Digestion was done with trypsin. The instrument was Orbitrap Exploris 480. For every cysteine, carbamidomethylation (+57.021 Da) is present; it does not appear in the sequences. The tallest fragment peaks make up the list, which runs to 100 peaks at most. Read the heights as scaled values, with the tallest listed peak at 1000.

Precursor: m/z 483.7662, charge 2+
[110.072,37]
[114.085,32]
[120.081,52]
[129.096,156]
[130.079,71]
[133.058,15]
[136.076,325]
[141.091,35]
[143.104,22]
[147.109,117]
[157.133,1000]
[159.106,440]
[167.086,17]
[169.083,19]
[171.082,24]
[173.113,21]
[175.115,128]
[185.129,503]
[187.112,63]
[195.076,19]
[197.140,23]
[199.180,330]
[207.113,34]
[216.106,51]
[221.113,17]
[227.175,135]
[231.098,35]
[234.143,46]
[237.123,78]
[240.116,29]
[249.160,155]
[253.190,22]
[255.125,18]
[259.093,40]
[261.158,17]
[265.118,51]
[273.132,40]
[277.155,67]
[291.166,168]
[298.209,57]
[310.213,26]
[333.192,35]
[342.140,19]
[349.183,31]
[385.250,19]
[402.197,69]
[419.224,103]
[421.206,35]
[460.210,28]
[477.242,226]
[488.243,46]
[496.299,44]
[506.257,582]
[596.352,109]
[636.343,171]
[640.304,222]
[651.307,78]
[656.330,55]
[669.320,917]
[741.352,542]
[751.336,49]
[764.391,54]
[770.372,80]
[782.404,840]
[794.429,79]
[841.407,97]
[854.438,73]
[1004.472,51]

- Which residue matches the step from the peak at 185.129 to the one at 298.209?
  The gap amounts to 113.080; the matching residue is leucine or isoleucine (L/I) at residue mass 113.084.

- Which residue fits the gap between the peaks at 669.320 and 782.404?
  Difference 113.084, in line with leucine or isoleucine (L/I) (residue mass 113.084).

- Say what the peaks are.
  234.14  y2
291.17  y3
419.22  y4
506.26  y5
669.32  y6
782.40  y7
185.13  b2
298.21  b3
402.20  y4-NH3
488.24  y5-H2O
651.31  y6-H2O
764.39  y7-H2O
157.13  a2
199.18  int(LL-CO)
227.18  int(LL)
249.16  int(LY-CO)
277.16  int(LY)
136.08  immonium Y

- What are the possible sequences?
  #1 ALLYSQGSK: 99%

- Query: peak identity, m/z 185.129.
  mz=185.129; ion=b2; description=the first 2 residues (AL), charge 1+